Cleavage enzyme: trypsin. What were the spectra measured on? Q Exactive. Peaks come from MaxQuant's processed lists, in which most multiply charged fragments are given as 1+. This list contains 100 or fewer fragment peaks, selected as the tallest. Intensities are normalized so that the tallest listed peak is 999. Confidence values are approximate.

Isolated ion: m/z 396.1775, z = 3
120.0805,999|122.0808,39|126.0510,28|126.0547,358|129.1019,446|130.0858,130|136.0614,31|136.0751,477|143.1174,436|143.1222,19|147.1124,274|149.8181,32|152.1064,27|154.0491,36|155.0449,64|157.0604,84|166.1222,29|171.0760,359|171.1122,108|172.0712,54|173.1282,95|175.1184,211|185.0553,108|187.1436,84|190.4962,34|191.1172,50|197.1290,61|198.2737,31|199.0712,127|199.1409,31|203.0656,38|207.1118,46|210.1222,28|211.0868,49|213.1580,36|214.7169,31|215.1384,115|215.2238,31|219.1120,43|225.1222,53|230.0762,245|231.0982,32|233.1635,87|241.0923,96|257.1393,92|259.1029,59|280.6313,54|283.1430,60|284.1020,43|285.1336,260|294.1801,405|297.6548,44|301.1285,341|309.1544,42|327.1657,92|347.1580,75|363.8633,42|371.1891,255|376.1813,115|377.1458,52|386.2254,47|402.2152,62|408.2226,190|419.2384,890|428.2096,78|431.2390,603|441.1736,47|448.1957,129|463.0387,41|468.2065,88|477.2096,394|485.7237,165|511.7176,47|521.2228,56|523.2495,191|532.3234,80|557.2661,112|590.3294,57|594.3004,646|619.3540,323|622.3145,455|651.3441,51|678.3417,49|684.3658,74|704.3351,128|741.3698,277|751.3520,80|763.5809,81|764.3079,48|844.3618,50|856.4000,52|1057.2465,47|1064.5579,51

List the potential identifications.
1. ESDNFYHFK, probability 0.99

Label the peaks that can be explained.
| m/z | ion |
|---|---|
| 147.1124 | y_1 |
| 294.1801 | y_2 |
| 431.2390 | y_3 |
| 594.3004 | y_4 |
| 297.6548 | y_4^2+ |
| 741.3698 | y_5 |
| 371.1891 | y_5^2+ |
| 428.2096 | y_6^2+ |
| 485.7237 | y_7^2+ |
| 129.1019 | y_1-H2O |
| 130.0858 | y_1-NH3 |
| 477.2096 | y_7-NH3^2+ |
| 199.0712 | b_2-H2O |
| 377.1458 | int(DNF) |
| 448.1957 | int(FYH) |
| 120.0805 | immonium F |
| 136.0751 | immonium Y |

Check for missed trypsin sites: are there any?
None.

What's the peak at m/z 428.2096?
The ion at m/z 428.2096 is y_6^2+, corresponding to the last 6 residues (NFYHFK), charge 2+.

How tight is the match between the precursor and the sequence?
+1.3 ppm, based on a calculated m/z of 396.1770.